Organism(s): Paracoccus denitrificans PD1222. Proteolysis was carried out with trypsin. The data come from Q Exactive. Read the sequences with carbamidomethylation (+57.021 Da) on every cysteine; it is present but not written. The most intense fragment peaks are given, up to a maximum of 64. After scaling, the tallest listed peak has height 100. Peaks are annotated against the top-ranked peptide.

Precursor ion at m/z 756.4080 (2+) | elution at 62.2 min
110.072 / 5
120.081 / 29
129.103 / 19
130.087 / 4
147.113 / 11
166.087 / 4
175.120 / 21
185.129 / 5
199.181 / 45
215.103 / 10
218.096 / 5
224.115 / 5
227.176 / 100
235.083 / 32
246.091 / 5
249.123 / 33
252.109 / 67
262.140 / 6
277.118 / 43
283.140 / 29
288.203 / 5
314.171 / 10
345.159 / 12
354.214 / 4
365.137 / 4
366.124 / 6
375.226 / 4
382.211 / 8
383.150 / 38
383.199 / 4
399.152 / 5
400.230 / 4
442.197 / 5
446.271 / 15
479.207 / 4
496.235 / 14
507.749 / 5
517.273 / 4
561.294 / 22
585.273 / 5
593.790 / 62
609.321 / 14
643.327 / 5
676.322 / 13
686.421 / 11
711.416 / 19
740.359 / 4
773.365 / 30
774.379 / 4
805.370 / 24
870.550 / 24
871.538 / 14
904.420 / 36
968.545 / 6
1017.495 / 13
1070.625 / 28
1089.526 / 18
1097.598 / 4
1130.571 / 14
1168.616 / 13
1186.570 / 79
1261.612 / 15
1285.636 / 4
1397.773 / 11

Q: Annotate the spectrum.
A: [(175.120, "y_1 +R"), (288.203, "y_2 +I"), (446.271, "y_4 +AS"), (561.294, "y_5 +D"), (676.322, "y_6 +D"), (805.370, "y_7 +E"), (1089.526, "y_10 +GQV"), (1186.570, "y_11 +P"), (593.790, "y_11++"), (1285.636, "y_12 +V"), (643.327, "y_12++"), (227.176, "b_2 +IL"), (507.749, "y_9-H2O++"), (585.273, "y_11-NH3++"), (199.181, "a_2"), (283.140, "int PGQ"), (382.211, "int VPGQ")]

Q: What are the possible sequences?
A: ILVPGQVEDDASIR
Conf.: firm, 99%
Close rivals: nothing close
Likely interfering peptide: NHMLIMPDADLDK (2+), giving y_1 147.113, b_2 252.109, y_2 262.140, y_3 375.226, b_3 383.150, b_4 496.235, b_5 609.321, b_6 740.359, y_7 773.365, y_9 1017.495, y_10 1130.571, y_11 1261.612